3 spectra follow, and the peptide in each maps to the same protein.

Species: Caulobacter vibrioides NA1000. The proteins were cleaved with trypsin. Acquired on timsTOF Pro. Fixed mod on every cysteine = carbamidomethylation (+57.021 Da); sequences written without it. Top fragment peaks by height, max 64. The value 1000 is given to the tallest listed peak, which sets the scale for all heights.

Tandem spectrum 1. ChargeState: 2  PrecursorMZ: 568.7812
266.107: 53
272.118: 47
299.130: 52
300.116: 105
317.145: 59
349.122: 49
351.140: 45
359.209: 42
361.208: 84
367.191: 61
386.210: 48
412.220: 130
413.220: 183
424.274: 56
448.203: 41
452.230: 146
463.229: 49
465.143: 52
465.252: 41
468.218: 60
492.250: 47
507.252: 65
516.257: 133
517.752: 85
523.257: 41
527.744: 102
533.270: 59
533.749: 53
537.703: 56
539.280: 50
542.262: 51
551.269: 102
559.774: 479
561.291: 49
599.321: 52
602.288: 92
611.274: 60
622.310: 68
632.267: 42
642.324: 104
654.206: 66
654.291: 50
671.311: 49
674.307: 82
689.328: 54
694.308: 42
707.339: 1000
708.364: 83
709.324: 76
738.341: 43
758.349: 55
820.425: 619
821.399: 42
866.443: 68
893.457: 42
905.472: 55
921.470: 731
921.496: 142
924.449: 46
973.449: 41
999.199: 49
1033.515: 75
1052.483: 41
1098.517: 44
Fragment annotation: 361.208 [y3], 492.250 [y4], 707.339 [y6], 820.425 [y7], 921.470 [y8], 317.145 [b3], 689.328 [y6-H2O], 452.230 [y8-H2O²⁺], 300.116 [b3-NH3], 412.220 [b4-H2O], 758.349 [b7-H2O], 559.774 [prec-H2O²⁺]
Candidate: SQTISQMVDK
Conf.: very high, 99%

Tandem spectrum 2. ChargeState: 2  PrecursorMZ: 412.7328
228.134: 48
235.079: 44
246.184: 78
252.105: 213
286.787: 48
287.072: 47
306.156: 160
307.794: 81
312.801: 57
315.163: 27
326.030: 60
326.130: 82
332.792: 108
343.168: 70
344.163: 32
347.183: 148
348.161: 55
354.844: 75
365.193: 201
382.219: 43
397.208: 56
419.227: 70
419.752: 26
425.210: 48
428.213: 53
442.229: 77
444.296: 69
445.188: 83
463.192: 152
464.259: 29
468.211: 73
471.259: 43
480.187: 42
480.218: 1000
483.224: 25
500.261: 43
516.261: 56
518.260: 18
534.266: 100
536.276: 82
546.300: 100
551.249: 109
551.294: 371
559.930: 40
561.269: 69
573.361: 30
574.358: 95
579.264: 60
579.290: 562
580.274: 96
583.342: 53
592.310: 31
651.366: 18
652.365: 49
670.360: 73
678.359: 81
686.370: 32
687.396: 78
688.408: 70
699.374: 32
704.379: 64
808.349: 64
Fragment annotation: 246.184 [y2], 573.361 [y5], 687.396 [y6], 252.105 [b2], 365.193 [b3], 480.218 [b4], 579.290 [b5], 678.359 [b6], 235.079 [b2-NH3], 347.183 [b3-H2O], 348.161 [b3-NH3], 463.192 [b4-NH3], 561.269 [b5-H2O], 551.294 [a5], 228.134 [internal-NL], 442.229 [internal-NLDV]
Candidate: HNLDVVK
Conf.: very high, 98%

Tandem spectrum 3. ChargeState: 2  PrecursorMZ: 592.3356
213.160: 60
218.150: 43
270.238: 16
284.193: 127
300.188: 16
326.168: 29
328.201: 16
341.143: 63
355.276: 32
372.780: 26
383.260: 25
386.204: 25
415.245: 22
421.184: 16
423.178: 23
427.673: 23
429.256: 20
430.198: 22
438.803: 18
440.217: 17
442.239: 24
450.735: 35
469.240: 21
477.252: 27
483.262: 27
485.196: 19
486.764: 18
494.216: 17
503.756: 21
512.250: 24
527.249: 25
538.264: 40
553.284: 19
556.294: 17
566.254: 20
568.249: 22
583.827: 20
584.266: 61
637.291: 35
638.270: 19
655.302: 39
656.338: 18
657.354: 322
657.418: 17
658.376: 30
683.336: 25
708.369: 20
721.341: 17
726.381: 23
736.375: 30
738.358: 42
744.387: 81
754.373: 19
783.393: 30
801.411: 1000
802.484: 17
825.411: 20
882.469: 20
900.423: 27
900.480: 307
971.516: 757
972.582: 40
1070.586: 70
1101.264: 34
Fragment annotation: 218.150 [y2], 657.354 [y6], 744.387 [y7], 801.411 [y8], 900.480 [y9], 971.516 [y10], 1070.586 [y11], 213.160 [b2], 284.193 [b3], 383.260 [b4], 300.188 [y3-NH3], 726.381 [y7-H2O], 783.393 [y8-H2O], 882.469 [y9-H2O], 477.252 [y10-H2O²⁺], 583.827 [prec-NH3²⁺], 341.143 [internal-PQD], 440.217 [internal-PQDV]
Candidate: IVAVGSPQDVAK
Conf.: very high, 99%

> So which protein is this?
UvrABC system protein A (uvrA, A0A0H3CB72).

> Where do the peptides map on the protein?
SQTISQMVDK (133-142), HNLDVVK (899-905), IVAVGSPQDVAK (924-935).

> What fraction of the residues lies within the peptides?
covered=29; length=968 residues; coverage=3%